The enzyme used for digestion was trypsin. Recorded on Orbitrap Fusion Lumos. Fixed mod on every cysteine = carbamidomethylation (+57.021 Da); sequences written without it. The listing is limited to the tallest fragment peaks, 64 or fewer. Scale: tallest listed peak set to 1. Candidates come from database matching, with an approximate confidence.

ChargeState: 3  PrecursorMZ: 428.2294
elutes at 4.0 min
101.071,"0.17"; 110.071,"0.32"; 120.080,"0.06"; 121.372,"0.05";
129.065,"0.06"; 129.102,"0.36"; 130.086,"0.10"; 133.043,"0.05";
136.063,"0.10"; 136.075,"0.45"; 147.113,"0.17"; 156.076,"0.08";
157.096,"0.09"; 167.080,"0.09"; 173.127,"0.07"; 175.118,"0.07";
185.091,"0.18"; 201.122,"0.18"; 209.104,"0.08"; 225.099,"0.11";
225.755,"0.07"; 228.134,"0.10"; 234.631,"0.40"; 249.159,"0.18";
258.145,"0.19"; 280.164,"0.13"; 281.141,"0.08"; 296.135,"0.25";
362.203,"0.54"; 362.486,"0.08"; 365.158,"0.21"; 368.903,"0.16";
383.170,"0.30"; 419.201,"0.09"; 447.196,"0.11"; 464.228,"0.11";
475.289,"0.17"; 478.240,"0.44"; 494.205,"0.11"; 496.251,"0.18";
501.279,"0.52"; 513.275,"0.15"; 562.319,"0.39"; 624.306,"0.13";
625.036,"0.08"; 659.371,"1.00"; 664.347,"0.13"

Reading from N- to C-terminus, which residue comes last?
K, that is, lysine.

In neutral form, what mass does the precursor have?
1281.666 Da. Working: subtract the proton mass 1.00728 from the m/z, then multiply by 3.

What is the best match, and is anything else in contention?
SAHSLQPSISQK
Probability correct: 99%

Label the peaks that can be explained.
659.371 y6 | 362.203 y3 | 478.240 b5-H2O | 562.319 y5 | 129.102 y1-H2O | 110.071 imm H | 383.170 b4 | 296.135 b3 | 365.158 b4-H2O | 258.145 y2-NH3 | 185.091 PS internal | 201.122 SL internal | 496.251 b5 | 147.113 y1 | 101.071 imm Q | 475.289 y4 | 624.306 b6 | 225.099 HS internal | 130.086 y1-NH3 | 157.096 PS-CO internal | 167.080 PS-H2O internal | 209.104 AH internal | 173.127 SL-CO internal

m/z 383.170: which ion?
Assignment for m/z 383.170: b4, i.e. the first 4 residues (SAHS), charge 1+.

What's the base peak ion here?
Peak m/z 659.371 -> y6: the last 6 residues (PSISQK), charge 1+.

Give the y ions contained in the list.
y1, y3, y4, y5 and y6.